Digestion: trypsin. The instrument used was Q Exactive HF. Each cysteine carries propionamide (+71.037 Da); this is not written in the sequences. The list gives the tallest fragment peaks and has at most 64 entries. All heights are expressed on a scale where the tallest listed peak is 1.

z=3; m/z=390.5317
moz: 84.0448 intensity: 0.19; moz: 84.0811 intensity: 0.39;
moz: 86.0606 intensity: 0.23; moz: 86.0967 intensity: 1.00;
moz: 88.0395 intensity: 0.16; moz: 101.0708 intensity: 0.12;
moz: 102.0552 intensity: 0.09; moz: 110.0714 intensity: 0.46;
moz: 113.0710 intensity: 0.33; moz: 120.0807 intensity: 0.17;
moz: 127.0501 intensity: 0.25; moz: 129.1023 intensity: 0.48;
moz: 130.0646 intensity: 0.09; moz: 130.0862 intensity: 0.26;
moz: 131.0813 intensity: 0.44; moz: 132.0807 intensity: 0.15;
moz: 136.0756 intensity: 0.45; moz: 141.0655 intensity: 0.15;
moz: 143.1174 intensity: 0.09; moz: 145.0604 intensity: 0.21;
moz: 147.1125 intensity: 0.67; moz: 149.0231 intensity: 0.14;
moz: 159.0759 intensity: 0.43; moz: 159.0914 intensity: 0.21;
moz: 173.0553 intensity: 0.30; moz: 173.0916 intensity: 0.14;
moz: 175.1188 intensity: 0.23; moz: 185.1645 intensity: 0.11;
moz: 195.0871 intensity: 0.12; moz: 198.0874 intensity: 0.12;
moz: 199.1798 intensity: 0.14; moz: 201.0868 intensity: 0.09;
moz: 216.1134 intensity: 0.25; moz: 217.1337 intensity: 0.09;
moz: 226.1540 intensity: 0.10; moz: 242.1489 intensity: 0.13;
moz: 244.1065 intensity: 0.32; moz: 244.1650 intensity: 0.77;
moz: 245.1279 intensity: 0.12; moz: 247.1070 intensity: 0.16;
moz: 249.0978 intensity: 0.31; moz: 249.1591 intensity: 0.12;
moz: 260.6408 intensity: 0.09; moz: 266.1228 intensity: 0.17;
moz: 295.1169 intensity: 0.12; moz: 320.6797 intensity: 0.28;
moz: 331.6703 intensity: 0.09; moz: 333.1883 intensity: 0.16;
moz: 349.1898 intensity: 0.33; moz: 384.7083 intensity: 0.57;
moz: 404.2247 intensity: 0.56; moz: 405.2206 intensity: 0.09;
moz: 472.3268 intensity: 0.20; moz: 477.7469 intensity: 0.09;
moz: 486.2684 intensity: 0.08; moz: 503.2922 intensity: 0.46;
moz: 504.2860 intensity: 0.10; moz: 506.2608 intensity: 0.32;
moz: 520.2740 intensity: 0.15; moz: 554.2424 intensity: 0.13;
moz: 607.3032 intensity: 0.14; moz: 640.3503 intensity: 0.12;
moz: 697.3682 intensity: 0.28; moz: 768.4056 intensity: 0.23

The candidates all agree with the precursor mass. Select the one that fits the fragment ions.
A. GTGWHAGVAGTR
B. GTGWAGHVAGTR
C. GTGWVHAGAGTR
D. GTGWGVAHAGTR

Final answer: B, GTGWAGHVAGTR. Per candidate, the matched b and y ions number 9 for A, 13 for B, 8 for C and 8 for D.

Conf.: 99%
Fragment matches:
immonium H: 110.0714
a2+: 131.0813
b2-H2O+: 141.0655
b2+: 159.0759
immonium W: 159.0914
y1+: 175.1188
b3-H2O+: 198.0874
int AGH: 266.1228
y6++: 320.6797
y3+: 333.1883
y7++: 349.1898
y8++: 384.7083
y4+: 404.2247
y9++: 477.7469
y5-NH3+: 486.2684
y5+: 503.2922
y10++: 506.2608
y6+: 640.3503
y7+: 697.3682
y8+: 768.4056